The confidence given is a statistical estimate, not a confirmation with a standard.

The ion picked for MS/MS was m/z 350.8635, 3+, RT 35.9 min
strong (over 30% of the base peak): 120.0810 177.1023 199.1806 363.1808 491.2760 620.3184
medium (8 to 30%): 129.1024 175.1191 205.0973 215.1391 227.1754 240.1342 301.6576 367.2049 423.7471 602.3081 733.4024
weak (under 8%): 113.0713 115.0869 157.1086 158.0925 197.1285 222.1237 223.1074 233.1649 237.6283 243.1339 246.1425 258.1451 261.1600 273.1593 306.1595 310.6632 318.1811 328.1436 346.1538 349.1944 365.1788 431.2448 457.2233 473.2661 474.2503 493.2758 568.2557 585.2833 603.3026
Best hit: GFLLEKGMR [99%]
Formula: C47H79N13O12S; Calculated monoisotopic mass: 1049.5692 Da; Mass error: -0.5 ppm; Share of listed intensity explained: 92%; Bonds covered: 7 of 8; Precursor neutral mass: 1049.569 Da; Stretches of unproven order: G1-F2
Peak identities: 120.08 imm. F; 177.10 a2; 620.32 y5; 491.28 y4; 199.18 LL-CO internal; 363.18 y3; 367.20 y6^2; 301.66 y5-H2O^2; 175.12 y1; 215.14 LE-CO internal; 733.40 y6; 227.18 LL internal; 602.31 y5-H2O; 205.10 b2; 240.13 EK-H2O internal; 423.75 y7^2; 243.13 LE internal; 237.63 y4-NH3^2; 246.14 y4^2; 233.16 FL-CO internal; 306.16 y2; 474.25 y4-NH3; 158.09 y1-NH3; 310.66 y5^2; 346.15 y3-NH3; 473.27 y4-H2O; 261.16 FL internal; 258.15 EK internal; 318.18 b3; 157.11 y1-H2O

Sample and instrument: The sample comes from Homo sapiens. Proteolytic enzyme: trypsin. The technique used to fragment the peptides was HCD.